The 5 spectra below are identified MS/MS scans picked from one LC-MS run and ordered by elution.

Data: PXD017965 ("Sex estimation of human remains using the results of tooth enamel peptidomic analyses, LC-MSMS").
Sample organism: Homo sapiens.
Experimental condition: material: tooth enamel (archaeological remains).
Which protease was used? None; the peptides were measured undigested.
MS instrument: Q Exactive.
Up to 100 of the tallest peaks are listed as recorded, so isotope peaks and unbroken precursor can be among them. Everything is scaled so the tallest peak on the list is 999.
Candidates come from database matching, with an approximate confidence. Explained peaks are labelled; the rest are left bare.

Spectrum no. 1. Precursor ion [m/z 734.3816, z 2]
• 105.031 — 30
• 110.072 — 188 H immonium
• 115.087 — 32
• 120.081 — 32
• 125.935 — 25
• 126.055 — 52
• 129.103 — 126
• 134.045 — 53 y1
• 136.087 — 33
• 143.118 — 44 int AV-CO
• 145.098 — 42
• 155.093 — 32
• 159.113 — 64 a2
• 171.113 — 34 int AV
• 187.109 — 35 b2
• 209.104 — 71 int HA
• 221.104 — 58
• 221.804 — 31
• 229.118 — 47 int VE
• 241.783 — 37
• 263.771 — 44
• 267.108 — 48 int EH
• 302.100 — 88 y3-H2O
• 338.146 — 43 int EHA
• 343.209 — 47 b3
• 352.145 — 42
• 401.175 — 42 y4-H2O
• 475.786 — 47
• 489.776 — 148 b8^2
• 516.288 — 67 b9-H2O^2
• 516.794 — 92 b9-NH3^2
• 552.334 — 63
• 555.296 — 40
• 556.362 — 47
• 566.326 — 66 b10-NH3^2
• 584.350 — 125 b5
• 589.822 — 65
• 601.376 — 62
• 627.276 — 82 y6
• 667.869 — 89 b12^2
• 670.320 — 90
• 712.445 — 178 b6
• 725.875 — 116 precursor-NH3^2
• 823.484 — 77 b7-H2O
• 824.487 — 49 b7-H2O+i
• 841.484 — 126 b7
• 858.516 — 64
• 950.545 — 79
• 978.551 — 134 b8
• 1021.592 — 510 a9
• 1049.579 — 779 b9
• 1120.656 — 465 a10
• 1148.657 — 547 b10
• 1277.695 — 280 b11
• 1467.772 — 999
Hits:
- SVRQLKEHAVEGD, probability 99%
Protein match: Alpha-2-HS-glycoprotein (AHSG, P02765); Species: Homo sapiens; Neutral mass: 1466.749 Da

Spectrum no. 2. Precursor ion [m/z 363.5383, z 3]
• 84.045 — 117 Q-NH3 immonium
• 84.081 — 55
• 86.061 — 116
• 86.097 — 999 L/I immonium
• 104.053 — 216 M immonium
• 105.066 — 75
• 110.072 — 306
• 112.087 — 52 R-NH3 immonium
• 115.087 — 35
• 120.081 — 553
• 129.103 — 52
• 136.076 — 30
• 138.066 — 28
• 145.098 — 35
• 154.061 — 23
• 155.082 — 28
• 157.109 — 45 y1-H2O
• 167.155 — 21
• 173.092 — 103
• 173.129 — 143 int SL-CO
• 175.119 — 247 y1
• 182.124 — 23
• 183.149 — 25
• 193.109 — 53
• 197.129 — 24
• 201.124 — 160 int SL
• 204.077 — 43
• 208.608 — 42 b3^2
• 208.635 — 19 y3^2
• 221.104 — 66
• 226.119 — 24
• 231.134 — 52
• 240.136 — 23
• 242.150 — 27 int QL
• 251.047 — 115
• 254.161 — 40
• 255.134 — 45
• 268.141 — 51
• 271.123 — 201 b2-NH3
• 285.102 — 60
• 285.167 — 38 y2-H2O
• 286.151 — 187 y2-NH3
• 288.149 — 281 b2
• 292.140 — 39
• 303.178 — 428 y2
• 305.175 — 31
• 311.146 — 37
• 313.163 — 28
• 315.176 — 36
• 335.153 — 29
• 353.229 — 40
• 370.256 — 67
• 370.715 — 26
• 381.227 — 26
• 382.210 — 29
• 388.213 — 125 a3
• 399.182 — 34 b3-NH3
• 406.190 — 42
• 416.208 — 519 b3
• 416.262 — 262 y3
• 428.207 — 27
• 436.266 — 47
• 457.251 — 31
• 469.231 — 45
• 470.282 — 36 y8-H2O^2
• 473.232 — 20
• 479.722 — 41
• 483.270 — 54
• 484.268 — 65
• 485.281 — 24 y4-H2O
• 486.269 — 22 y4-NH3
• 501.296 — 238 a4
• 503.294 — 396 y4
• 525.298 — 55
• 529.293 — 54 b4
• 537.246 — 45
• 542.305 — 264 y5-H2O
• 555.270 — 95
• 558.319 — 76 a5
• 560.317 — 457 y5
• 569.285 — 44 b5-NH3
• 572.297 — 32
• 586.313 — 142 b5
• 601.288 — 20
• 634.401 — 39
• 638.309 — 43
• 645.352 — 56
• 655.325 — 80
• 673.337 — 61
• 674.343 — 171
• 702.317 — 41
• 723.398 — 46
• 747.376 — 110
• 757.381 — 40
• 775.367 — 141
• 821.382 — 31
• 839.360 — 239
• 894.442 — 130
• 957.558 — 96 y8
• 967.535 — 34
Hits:
- MRQLGSLQR, probability 99%
Protein match: Ameloblastin (AMBN, Q9NP70); Species: Homo sapiens; Neutral mass: 1087.593 Da

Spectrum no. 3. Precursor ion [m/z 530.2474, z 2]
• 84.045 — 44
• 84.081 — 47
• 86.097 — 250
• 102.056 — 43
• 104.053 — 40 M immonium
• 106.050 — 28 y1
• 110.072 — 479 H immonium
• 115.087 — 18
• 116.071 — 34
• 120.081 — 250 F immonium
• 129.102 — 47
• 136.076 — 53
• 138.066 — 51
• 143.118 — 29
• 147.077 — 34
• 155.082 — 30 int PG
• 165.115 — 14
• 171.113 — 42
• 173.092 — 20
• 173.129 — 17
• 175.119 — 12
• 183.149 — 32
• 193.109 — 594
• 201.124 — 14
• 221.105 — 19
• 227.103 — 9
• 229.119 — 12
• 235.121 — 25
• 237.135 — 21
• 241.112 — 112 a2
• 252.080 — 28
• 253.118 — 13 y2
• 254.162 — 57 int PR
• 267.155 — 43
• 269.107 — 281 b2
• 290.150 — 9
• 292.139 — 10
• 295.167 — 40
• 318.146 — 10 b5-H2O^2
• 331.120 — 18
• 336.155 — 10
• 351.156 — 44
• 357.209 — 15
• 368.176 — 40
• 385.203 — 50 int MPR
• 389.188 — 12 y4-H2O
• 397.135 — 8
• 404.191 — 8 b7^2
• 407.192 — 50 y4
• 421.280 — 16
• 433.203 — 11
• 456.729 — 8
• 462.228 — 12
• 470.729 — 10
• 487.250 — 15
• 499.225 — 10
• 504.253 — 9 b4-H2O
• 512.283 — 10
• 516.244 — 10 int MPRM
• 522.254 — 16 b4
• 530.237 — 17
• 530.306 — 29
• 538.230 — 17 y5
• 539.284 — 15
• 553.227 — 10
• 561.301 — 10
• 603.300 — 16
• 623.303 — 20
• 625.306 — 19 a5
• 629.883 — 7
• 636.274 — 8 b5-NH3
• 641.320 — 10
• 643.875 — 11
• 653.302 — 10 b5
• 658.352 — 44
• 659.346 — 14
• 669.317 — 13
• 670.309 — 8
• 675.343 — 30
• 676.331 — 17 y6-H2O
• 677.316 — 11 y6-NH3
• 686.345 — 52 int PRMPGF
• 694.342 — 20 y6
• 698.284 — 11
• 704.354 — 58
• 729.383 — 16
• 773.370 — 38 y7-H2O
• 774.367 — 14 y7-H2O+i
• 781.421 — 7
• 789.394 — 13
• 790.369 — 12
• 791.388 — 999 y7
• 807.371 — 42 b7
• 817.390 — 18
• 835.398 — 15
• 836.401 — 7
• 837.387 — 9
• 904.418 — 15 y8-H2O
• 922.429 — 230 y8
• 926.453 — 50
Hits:
- HMPRMPGFS, probability 99%
Protein match: Enamelin (ENAM, Q9NRM1); Species: Homo sapiens; Neutral mass: 1058.480 Da

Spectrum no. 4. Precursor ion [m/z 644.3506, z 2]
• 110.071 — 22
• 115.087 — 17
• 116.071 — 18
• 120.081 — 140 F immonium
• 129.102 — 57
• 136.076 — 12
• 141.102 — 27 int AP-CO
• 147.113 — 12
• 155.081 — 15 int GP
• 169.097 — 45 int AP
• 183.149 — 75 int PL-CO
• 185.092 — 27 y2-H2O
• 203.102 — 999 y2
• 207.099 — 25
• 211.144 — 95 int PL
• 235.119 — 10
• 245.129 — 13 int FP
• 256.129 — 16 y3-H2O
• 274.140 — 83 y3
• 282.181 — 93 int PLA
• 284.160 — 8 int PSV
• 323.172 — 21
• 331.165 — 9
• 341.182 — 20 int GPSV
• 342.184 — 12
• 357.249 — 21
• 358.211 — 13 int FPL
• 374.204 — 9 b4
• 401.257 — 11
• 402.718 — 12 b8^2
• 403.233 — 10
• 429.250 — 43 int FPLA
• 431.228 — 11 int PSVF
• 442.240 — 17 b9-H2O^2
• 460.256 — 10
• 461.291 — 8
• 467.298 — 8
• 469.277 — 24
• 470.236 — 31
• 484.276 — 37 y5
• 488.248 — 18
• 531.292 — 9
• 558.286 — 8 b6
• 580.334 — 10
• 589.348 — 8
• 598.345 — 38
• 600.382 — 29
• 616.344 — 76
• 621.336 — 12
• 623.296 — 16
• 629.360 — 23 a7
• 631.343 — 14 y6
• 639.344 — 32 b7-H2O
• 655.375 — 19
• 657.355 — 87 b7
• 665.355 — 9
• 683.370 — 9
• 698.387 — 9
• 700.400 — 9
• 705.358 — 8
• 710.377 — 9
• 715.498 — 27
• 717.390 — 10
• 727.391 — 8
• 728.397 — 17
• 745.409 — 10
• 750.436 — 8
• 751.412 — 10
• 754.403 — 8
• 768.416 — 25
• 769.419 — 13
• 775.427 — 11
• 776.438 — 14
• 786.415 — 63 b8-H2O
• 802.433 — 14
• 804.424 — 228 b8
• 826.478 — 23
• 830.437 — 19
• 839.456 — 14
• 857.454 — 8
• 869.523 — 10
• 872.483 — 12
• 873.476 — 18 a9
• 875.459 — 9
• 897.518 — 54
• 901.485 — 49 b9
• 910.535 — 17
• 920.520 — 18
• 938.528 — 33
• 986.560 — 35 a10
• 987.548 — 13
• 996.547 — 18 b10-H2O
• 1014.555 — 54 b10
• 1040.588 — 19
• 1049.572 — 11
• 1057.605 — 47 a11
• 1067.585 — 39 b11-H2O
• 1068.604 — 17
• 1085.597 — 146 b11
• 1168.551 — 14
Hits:
- STKGPSVFPLAPS, probability 90%
Neutral mass: 1286.687 Da

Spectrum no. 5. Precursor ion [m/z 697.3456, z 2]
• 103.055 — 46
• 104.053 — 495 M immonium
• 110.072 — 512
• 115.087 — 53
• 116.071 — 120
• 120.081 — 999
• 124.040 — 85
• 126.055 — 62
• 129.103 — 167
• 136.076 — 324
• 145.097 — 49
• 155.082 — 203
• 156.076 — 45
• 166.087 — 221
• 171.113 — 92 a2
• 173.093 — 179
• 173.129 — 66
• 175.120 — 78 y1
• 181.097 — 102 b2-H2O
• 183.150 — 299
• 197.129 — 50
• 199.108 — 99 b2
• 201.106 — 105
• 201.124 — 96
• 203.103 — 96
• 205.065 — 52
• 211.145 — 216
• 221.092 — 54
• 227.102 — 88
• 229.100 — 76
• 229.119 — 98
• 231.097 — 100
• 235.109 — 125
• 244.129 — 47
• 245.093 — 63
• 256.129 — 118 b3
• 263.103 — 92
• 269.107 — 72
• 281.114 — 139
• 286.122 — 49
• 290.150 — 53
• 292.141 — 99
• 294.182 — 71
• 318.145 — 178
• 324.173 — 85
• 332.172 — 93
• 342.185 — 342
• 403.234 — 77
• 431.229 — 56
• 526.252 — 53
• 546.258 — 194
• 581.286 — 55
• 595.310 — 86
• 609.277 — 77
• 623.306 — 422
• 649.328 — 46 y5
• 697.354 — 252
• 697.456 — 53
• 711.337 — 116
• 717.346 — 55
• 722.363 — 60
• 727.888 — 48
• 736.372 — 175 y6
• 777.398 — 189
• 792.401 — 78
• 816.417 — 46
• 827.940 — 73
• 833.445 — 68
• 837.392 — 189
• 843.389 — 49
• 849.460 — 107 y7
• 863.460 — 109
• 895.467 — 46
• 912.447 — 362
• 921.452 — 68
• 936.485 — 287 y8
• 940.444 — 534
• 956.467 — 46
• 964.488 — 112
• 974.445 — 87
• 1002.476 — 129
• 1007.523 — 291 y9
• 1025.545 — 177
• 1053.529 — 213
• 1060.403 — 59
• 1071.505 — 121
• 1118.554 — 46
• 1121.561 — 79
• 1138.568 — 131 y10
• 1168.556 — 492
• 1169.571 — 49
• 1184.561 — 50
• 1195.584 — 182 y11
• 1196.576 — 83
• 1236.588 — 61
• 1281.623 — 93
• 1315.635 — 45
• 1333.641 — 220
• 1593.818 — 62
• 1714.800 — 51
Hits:
- TPGMASLSLETMR, probability 99%
Protein match: Ameloblastin (AMBN, Q9NP70); Species: Homo sapiens; Neutral mass: 1392.677 Da